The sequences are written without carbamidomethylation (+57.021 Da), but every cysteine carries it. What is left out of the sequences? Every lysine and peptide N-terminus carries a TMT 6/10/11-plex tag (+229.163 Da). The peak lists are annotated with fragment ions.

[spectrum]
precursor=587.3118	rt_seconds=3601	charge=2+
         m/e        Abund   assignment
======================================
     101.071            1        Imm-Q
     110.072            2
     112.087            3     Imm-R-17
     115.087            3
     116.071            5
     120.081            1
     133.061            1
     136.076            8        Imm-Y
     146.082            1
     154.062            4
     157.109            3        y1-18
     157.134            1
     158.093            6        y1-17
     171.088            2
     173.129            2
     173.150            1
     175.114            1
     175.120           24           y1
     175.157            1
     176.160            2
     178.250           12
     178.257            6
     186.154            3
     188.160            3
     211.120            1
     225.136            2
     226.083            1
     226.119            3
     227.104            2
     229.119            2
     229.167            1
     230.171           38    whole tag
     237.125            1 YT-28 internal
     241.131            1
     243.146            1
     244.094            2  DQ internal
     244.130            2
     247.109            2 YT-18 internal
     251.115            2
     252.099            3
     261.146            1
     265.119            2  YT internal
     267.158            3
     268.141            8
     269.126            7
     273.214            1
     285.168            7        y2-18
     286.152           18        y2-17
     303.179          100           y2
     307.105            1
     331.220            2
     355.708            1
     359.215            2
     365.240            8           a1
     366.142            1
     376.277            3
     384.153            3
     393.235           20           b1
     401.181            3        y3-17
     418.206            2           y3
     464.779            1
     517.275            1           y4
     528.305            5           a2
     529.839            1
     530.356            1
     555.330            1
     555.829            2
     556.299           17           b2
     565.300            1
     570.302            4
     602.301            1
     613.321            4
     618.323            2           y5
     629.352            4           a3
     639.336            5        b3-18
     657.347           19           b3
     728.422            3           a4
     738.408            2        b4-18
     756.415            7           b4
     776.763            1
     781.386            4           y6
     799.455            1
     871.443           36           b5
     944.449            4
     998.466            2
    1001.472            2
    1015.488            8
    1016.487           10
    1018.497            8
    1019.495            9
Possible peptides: {"YYTVDQR": "99%"}
Modifications: only the fixed ones
Chemical formula: C50[13C]4H81N12[15N]O16
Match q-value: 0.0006
Neutral mass: 1172.609 Da

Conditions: Taxon: Desulfitobacterium hafniense DCB-2. Recorded for this sample: strain: DCB-2; material: cells; extract: OFF-Gel peptide fraction; fraction: 06. Proteolysis was carried out with trypsin. Spectra were recorded on Orbitrap Fusion Lumos using HCD fragmentation.